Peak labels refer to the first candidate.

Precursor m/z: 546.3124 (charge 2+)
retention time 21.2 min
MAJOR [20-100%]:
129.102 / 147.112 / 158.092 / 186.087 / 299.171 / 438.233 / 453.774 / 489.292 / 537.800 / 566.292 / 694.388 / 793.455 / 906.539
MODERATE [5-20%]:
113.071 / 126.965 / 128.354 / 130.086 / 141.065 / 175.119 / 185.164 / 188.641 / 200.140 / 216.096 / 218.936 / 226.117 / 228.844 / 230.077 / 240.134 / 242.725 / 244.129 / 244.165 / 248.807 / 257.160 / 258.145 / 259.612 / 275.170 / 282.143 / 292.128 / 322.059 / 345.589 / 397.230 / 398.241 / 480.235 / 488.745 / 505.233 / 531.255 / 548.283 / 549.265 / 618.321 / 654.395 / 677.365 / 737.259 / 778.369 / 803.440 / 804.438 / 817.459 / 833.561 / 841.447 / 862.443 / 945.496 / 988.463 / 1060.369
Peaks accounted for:
ion	m/z
y1-H2O	129.102
y1-NH3	130.086
y1	147.112
a2	158.092
b2	186.087
y2-H2O	257.160
y2-NH3	258.145
y2	275.170
b3-NH3	282.143
int QY	292.128
b3	299.171
y6^2	397.230
b4	398.241
y3	438.233
y7^2	453.774
y8^2	489.292
precursor-NH3^2	537.800
y4-H2O	548.283
y4-NH3	549.265
y4	566.292
b6	654.395
y5-NH3	677.365
y5	694.388
y6	793.455
b7	817.459
y7	906.539
Peptide candidates:
1. NALVKQYQK - 99%
Mods: none
Theoretical neutral mass: 1090.6135 Da
Bond coverage: 8 of 8
Protein: ATP-dependent Clp protease ATP-binding subunit ClpX (clpX, A5FJ88)
Protein positions: 323-331
Organism: Flavobacterium johnsoniae
Precursor neutral mass: 1090.610 Da
Order taken from the database: none

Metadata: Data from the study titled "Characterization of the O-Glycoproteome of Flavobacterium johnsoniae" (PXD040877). The sample originates from Flavobacterium johnsoniae UW101. Conditions of this sample: strain: UW101; extract: SDS-PAGE gel bands, trypsin digest. Cleaved with trypsin. Spectra were acquired on Orbitrap Fusion Lumos.